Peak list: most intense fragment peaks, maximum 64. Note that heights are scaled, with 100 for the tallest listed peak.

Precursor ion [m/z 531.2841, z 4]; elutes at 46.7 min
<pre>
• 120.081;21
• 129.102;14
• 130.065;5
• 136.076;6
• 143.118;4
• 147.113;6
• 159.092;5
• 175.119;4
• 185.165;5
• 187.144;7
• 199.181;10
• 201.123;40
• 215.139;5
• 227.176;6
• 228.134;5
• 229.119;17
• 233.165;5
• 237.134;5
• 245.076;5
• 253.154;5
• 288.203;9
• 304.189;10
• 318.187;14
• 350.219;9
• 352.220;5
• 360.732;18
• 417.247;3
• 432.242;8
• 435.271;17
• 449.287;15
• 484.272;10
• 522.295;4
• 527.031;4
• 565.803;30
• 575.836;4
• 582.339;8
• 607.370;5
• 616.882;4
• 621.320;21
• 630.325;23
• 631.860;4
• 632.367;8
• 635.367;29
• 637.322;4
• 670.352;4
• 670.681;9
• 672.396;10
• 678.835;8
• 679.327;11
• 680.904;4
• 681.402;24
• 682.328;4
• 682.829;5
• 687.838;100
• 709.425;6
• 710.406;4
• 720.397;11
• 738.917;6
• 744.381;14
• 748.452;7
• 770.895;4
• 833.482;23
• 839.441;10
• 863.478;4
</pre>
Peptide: LVHVWLDEYKEQFFLR
Reliability: 0.99
Not ruled out: none
Mods: none; Formula: C103H148N24O25; Theoretical neutral mass: 2121.1047 Da; Precursor mass error: +1.2 ppm; Residues the ladder does not order: none
Fragment annotation:
mz,ion
120.081,imm F
136.076,imm Y
159.092,imm W
175.119,y1
185.165,a2
201.123,int. LD-CO
229.119,int. LD
237.134,int. VH
245.076,int. DE
288.203,y2
318.187,b5^2
350.219,b3
432.242,b7^2
435.271,y3
449.287,b4
484.272,y7^2
527.031,precursor-NH3^4
565.803,y8^2
582.339,y4
607.370,a5
621.320,y9-H2O^2
630.325,y9^2
635.367,b5
637.322,y14^3
670.352,y15^3
670.681,y15^3 isotope
678.835,y10-H2O^2
679.327,y10-NH3^2
687.838,y10^2
710.406,y5
744.381,y11^2
748.452,b6
770.895,b12^2
839.441,y6
863.478,b7

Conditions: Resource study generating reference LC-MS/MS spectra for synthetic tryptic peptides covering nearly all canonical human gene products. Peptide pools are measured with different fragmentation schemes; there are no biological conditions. The fragmentation method was HCD. The sample consists of synthetic peptides.